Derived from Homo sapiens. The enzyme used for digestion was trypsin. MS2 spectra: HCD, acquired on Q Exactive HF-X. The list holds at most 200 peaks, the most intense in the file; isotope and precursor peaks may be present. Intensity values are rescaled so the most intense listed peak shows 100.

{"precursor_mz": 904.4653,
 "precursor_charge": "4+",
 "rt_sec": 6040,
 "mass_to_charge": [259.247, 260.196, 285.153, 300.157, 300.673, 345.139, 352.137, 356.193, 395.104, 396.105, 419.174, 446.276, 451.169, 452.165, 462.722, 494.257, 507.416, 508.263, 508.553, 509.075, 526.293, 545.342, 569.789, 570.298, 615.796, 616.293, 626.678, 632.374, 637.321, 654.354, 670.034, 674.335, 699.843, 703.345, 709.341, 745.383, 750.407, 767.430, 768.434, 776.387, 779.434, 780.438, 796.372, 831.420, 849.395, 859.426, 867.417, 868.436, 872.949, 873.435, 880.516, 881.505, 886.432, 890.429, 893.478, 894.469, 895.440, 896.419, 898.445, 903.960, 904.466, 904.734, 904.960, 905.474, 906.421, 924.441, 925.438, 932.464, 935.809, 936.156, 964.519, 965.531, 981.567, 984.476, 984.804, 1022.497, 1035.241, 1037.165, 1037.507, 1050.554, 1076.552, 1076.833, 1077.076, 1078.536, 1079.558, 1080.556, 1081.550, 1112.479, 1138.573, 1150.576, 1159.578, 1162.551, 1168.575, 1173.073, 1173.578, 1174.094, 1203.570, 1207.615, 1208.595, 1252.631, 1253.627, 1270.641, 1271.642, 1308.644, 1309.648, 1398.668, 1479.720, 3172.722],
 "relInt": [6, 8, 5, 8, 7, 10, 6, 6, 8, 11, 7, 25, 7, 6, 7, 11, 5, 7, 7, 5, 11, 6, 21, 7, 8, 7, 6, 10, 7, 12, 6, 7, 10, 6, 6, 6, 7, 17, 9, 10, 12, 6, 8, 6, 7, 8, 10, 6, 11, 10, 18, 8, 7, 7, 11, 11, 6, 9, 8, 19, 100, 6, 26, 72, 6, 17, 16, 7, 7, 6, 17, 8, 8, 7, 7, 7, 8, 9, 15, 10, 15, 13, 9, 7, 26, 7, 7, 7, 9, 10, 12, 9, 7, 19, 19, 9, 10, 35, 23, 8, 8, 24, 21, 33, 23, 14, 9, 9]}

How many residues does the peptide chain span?
Residues: 36.

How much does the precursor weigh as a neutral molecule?
3613.832 Da, found by subtracting 1.00728 from the m/z and multiplying the difference by 4.

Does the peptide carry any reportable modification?
No, none to report.

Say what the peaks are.
- y2, 260.196
- y3, 446.276
- y4, 545.342
- y5, 632.374
- y6, 779.434
- y7, 893.478
- y8, 964.519
- y9, 1079.558
- y10, 1150.576
- y11, 1207.615
- y12, 1308.644
- y23²⁺, 1173.073
- b3, 285.153
- b4, 356.193
- b6, 526.293
- b7, 654.354
- b8, 767.430
- b9, 880.516
- b10, 981.567
- b13, 1270.641
- b7-NH3, 637.321
- b8-NH3, 750.407
- b13-H2O, 1252.631
- b13-NH3, 1253.627
- int. TGAD, 345.139
- int. PPALD, 494.257
- b8 iso1, 768.434
- y6 iso1, 780.438
- y8 iso1, 965.531
- y9 iso1, 1080.556
- y9 iso2, 1081.550
- y23²⁺ iso1, 1173.578
- b13 iso1, 1271.642
- y12 iso1, 1309.648

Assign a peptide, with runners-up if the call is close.
VGQAGLQLLTSSDPPALDSQSAGITGADANFSVWIK - 99%

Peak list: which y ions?
y2, y3, y4, y5, y6, y7, y8, y9, y10, y11, y12 and y23.

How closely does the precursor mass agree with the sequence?
The error is +1.6 ppm relative to the theoretical m/z of 904.4639.

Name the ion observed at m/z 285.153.
Ion: b3. m/z: 285.153. Corresponds to the first 3 residues (VGQ), charge 1+.